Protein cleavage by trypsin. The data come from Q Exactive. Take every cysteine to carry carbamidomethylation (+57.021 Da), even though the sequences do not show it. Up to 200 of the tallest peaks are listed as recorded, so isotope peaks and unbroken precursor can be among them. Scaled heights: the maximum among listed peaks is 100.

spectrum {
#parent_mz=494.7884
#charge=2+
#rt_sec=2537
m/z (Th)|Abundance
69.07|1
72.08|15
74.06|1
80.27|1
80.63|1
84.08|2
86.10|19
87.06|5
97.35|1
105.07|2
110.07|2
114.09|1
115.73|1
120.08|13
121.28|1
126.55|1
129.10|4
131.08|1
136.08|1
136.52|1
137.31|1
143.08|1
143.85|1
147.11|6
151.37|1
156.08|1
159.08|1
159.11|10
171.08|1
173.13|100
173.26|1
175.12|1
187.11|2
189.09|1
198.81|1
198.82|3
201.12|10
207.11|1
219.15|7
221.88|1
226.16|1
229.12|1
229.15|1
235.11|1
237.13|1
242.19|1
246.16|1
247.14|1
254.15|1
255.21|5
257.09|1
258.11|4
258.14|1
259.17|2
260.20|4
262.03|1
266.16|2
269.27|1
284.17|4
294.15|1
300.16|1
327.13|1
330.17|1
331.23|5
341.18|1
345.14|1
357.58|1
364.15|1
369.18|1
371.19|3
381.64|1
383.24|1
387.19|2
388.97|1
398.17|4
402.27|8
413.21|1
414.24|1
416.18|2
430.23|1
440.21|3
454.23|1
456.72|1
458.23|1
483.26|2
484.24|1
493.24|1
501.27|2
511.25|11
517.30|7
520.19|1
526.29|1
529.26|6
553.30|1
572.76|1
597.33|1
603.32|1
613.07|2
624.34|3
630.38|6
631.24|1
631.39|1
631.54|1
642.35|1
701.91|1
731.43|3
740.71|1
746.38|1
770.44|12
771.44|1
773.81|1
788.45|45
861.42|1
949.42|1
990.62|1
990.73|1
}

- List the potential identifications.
  SIGTIDAALK
Match probability: 0.99
Also possible: n/a

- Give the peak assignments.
  147.11 → y1+
260.20 → y2+
331.23 → y3+
402.27 → y4+
517.30 → y5+
630.38 → y6+
731.43 → y7+
788.45 → y8+
201.12 → b2+
258.14 → b3+
129.10 → y1-H2O+
242.19 → y2-H2O+
770.44 → y8-H2O+
341.18 → b4-H2O+
173.13 → a2+
131.08 → internal GT-CO
143.08 → internal AA
159.08 → internal GT
229.12 → internal ID
258.11 → internal DAA
300.16 → internal IDA
330.17 → internal TID
371.19 → internal IDAA
387.19 → internal GTID
74.06 → imm(T)
84.08 → imm(K-NH3)
86.10 → imm(L/I)
631.39 → y6+ isotope
771.44 → y8-H2O+ isotope

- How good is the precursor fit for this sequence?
  The theoretical value, m/z 494.7873, yields a relative error of +2.2 ppm.